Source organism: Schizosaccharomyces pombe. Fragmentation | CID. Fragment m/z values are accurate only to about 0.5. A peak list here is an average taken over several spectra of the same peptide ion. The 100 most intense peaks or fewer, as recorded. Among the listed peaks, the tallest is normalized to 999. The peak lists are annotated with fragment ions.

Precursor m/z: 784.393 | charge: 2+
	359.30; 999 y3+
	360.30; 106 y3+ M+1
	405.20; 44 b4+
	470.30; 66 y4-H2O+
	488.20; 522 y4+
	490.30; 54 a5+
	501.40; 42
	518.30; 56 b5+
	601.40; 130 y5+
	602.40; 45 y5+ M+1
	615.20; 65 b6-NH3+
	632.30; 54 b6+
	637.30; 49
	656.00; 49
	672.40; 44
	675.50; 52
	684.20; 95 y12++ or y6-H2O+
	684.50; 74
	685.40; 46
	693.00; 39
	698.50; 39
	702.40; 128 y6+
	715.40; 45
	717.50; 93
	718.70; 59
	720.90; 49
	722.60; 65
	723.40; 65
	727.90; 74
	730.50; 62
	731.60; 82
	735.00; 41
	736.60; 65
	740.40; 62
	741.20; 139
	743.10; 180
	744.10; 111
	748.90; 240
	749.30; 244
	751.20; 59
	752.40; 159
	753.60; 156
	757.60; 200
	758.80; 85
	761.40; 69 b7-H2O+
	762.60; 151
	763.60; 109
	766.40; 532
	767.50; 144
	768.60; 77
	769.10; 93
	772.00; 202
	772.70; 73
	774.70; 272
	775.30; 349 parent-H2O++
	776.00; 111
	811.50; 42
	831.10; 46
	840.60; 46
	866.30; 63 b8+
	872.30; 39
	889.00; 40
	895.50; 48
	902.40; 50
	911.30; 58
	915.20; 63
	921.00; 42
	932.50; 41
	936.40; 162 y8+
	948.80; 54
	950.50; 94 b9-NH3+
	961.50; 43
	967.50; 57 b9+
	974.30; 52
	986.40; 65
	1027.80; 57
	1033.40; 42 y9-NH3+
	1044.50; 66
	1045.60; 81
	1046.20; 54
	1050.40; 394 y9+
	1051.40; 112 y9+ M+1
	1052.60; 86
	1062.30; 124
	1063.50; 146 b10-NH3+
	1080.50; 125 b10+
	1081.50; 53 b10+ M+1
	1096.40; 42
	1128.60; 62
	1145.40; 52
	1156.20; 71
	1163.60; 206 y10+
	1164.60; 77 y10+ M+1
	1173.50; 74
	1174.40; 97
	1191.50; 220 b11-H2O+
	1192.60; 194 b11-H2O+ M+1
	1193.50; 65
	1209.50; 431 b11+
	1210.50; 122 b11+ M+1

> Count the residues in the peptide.
14 amino acid residues.

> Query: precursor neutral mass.
Subtract 1.00728 from the m/z and multiply the result by 2: 1566.771 Da.

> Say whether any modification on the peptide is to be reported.
Yes, it is modified: oxidation on M7.

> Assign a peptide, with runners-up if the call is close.
1. LSGFLNM(ox)STLEPSR: 99%

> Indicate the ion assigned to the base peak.
At m/z 359.30: y3+, corresponding to the last 3 residues (PSR), charge 1+.

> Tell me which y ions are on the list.
y3, y4, y5, y6, y8, y9 and y10.